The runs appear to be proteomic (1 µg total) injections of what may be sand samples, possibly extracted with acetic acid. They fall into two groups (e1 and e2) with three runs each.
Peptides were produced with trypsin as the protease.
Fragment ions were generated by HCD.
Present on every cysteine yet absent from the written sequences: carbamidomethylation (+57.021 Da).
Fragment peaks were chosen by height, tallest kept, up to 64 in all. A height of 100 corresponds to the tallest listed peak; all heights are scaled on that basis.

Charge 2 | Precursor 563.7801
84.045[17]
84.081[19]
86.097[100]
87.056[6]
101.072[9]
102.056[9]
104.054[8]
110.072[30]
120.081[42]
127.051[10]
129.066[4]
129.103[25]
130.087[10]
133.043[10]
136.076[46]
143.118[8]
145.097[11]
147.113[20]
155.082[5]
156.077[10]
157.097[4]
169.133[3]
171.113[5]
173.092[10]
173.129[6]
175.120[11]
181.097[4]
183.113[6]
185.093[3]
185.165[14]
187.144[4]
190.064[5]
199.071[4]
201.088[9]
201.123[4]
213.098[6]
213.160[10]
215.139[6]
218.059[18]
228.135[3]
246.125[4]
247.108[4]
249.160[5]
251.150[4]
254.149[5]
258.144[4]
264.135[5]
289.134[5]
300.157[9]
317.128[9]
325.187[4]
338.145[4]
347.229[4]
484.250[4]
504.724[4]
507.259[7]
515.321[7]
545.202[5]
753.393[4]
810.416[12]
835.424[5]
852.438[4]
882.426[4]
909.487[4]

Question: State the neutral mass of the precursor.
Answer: 1125.546 Da = 2 × (m/z − 1.00728).

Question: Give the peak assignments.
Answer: 147.113 y1, 347.229 y3, 507.259 y4, 753.393 y6, 810.416 y7, 909.487 y8, 218.059 b2, 317.128 b3, 129.103 y1-H2O, 130.087 y1-NH3, 133.043 a1, 190.064 a2, 289.134 a3, 84.081 Imm-K-NH3, 86.097 Imm-L/I, 120.081 Imm-F

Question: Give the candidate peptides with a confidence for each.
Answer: CGVGFVCSIK [strong, 90%]

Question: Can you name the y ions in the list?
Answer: y1, y3, y4, y6, y7 and y8.

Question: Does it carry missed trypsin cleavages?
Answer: Missed cleavages: none.

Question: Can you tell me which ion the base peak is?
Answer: For m/z 86.097, the assignment is Imm-L/I: the immonium ion of leucine or isoleucine.